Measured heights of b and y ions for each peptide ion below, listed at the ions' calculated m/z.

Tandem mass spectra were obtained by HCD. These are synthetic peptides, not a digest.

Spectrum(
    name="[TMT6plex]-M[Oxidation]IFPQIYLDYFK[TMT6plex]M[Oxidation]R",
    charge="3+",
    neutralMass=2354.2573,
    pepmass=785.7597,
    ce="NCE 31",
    msms=[
    (175.1190, 23, "y(1)"),
    (377.2056, 23, "b(1)"),
    (490.2897, 15, "b(2)"),
    (495.2756, 100, "y(5)^2"),
    (637.3581, 46, "b(3)"),
    (859.9605, 23, "y(11)^2"),
    (862.4694, 23, "b(5)"),
    (933.4947, 8, "y(12)^2"),
    (975.5535, 15, "b(6)"),
    (989.5440, 8, "y(5)"),
    (990.0367, 8, "y(13)^2"),
    (1366.7278, 15, "b(9)")
]
)

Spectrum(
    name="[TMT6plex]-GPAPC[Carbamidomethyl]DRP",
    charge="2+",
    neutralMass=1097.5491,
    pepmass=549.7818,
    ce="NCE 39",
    msms=[
    (116.0706, 22, "y(1)"),
    (272.1717, 84, "y(2)"),
    (287.1917, 34, "b(1)"),
    (322.6447, 1, "y(5)^2"),
    (384.2444, 4, "b(2)"),
    (387.1987, 5, "y(3)"),
    (455.2816, 100, "b(3)"),
    (492.2502, 47, "b(7)^2"),
    (547.2293, 2, "y(4)"),
    (552.3343, 2, "b(4)"),
    (644.2820, 20, "y(5)"),
    (712.3650, 11, "b(5)"),
    (715.3192, 6, "y(6)"),
    (812.3719, 25, "y(7)"),
    (827.3919, 45, "b(6)")
]
)

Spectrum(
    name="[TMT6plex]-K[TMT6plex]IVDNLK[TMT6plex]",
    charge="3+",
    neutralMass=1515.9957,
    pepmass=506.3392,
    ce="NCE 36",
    msms=[
    (294.2177, 24, "b(1)^2"),
    (302.2050, 3, "y(3)^2"),
    (350.7597, 33, "b(2)^2"),
    (376.2757, 54, "y(1)"),
    (400.2939, 24, "b(3)^2"),
    (457.8074, 100, "b(4)^2"),
    (489.3598, 16, "y(2)"),
    (514.8289, 26, "b(5)^2"),
    (571.3709, 17, "b(6)^2"),
    (587.4281, 6, "b(1)"),
    (603.4027, 60, "y(3)"),
    (718.4297, 30, "y(4)"),
    (817.4981, 20, "y(5)"),
    (914.6075, 9, "b(4)"),
    (930.5822, 14, "y(6)"),
    (1028.6505, 6, "b(5)"),
    (1141.7345, 3, "b(6)")
]
)

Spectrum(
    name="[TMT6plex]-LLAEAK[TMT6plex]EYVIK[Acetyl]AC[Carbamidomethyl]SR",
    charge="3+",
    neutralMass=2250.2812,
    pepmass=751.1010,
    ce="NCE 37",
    msms=[
    (175.1190, 29, "y(1)"),
    (343.2543, 100, "b(1)"),
    (456.3383, 50, "b(2)"),
    (493.2188, 29, "y(4)"),
    (527.3754, 36, "b(3)"),
    (607.3815, 72, "b(7)^2"),
    (656.4180, 35, "b(4)"),
    (663.3243, 31, "y(5)"),
    (688.9131, 82, "b(8)^2"),
    (738.4473, 95, "b(9)^2"),
    (776.4083, 45, "y(6)"),
    (794.9894, 96, "b(10)^2"),
    (798.4425, 73, "y(11)^2"),
    (862.9637, 36, "y(12)^2"),
    (875.4767, 33, "y(7)"),
    (880.0421, 37, "b(11)^2"),
    (898.4824, 60, "y(13)^2"),
    (955.0244, 78, "y(14)^2"),
    (1038.5400, 51, "y(8)"),
    (1039.0920, 30, "b(14)^2"),
    (1167.5826, 21, "y(9)")
]
)

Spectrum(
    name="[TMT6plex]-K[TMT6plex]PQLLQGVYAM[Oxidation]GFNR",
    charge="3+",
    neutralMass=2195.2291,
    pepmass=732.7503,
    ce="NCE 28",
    msms=[
    (175.1190, 10, "y(1)"),
    (289.1619, 2, "y(2)"),
    (294.2177, 26, "b(1)^2"),
    (406.7733, 22, "b(3)^2"),
    (437.6974, 3, "y(7)^2"),
    (463.3154, 62, "b(4)^2"),
    (493.2518, 10, "y(4)"),
    (519.8574, 98, "b(5)^2"),
    (583.8867, 100, "b(6)^2"),
    (587.4281, 30, "b(1)"),
    (612.3975, 58, "b(7)^2"),
    (640.2872, 7, "y(5)"),
    (661.9316, 77, "b(8)^2"),
    (743.4633, 34, "b(9)^2"),
    (778.9819, 20, "b(10)^2"),
    (805.4114, 9, "y(14)^2"),
    (812.5394, 3, "b(3)"),
    (852.4996, 7, "b(11)^2"),
    (874.3876, 21, "y(7)"),
    (881.0103, 2, "b(12)^2"),
    (925.6235, 3, "b(4)"),
    (954.5445, 3, "b(13)^2"),
    (973.4560, 3, "y(8)"),
    (1011.5660, 4, "b(14)^2"),
    (1030.4774, 18, "y(9)"),
    (1038.7075, 5, "b(5)"),
    (1158.5360, 12, "y(10)"),
    (1271.6201, 5, "y(11)")
]
)

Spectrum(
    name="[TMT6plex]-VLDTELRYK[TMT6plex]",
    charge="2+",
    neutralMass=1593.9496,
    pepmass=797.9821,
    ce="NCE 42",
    msms=[
    (329.2386, 100, "b(1)"),
    (376.2757, 48, "y(1)"),
    (404.7657, 15, "y(4)^2"),
    (442.3227, 28, "b(2)"),
    (469.2870, 2, "y(5)^2"),
    (519.8109, 24, "y(6)^2"),
    (528.8162, 6, "b(7)^2"),
    (539.3391, 53, "y(2)"),
    (557.3496, 78, "b(3)"),
    (577.3243, 2, "y(7)^2"),
    (633.8664, 2, "y(8)^2"),
    (658.3973, 15, "b(4)"),
    (695.4402, 8, "y(3)"),
    (787.4399, 32, "b(5)"),
    (808.5242, 43, "y(4)"),
    (900.5240, 11, "b(6)"),
    (937.5668, 5, "y(5)"),
    (1038.6145, 39, "y(6)"),
    (1056.6251, 4, "b(7)"),
    (1153.6415, 8, "y(7)"),
    (1266.7255, 16, "y(8)")
]
)